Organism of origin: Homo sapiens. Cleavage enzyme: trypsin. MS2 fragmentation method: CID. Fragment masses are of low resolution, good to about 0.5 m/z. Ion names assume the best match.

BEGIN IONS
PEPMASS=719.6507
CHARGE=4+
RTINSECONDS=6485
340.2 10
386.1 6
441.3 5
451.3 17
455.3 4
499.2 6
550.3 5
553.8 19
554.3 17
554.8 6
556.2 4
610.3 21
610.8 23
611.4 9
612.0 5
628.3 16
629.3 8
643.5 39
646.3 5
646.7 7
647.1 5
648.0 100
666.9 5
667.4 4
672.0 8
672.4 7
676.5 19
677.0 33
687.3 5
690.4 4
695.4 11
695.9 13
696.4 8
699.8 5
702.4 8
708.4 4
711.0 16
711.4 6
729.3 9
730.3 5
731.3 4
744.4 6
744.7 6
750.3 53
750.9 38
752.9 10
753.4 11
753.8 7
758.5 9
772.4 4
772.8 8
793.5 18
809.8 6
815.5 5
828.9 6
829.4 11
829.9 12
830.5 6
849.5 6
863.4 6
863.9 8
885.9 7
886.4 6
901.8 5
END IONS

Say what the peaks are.
451.3,y1+ +K[TMTpro]
550.3,y2+ +V
815.5,y4+ +QH
553.8,y6++ +YQ
695.9,y9++ +GIL
753.4,y10++ +D
750.3,y14+++
793.5,y15+++ +E
386.1,b3+ +[Acetyl]-MDP
499.2,b4+ +L
628.3,b5+ +E
729.3,b6+ +T
829.4,b12++
610.3,b5-H2O+ or y7++
629.3,b5+ isotope
730.3,b6+ isotope

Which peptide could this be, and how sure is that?
[Acetyl]-MDPLETPIK[TMTpro]DGILYQQHVK[TMTpro]
How sure: secure, 99%

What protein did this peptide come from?
Docking protein 3 (DOK3, Q7L591), residues 57 to 75.